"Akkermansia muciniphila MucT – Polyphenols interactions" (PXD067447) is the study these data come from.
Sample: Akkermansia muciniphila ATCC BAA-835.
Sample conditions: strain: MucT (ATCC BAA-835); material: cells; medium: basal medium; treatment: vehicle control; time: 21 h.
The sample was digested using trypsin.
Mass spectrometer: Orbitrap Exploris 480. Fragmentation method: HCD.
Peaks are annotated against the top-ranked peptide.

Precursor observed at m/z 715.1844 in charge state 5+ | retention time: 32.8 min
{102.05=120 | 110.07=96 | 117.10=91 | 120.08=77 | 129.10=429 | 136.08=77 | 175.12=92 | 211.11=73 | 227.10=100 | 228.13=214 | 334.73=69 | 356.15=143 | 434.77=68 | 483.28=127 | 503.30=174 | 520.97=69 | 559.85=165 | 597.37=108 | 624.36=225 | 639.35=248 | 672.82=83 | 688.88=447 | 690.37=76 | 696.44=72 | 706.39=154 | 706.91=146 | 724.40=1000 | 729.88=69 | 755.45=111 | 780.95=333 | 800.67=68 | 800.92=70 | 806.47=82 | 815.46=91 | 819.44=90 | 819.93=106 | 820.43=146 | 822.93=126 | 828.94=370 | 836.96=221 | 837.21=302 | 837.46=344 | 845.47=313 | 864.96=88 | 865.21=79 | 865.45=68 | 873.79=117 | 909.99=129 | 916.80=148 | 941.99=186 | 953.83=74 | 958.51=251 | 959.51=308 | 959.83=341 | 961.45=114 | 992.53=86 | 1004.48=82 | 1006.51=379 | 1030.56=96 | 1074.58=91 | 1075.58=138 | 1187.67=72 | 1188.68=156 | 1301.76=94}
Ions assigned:
y1 +R 175.12
y6 755.45
y7(2+) +L 434.77
y8(2+) +H 503.30
y9(2+) +I 559.85
y10(2+) +E 624.36
y11(2+) +E 688.88
y12(2+) +A 724.40
y12(3+) 483.28
y13(2+) +I 780.95
y13(3+) 520.97
y14(2+) +E 845.47
y15(2+) +E 909.99
y16(2+) +P 958.51
y16(3+) 639.35
y21(3+) 819.44
y22(3+) +Y 873.79
y23(3+) +E 916.80
b2 +VQ 228.13
b5 +KQL 597.37
b6 +V 696.44
b12(2+) 729.88
b14(2+) +PT 828.94
b16(2+) +PE 941.99
b17(2+) +E 1006.51
y14-NH3(2+) 836.96
b2-NH3 211.11
b14-H2O(2+) 819.93
b14-NH3(2+) 820.43
int EP 227.10
int PEE 356.15
Imm-E 102.05
Imm-H 110.07
Imm-Y 136.08
y14-NH3(2+) iso1 837.46
Rank 1: VQKQLVQEYGREPTPEEIAEEIHLPVERVR
Confidence: very strong
PTMs: none; Calculated monoisotopic mass: 3570.8794 Da; Precursor error: +1.7 ppm; Matched intensity: 65%; Cleavages seen: 19 of 29; Source protein: RNA polymerase sigma factor SigA (sigA, B2UM02); Residues: 538-567; Protein's organism: Akkermansia muciniphila; Neutral mass: 3570.886 Da; Stretches of unproven order: V1-Q2, K3-L5, G10-E12, P13-T14, P25-V29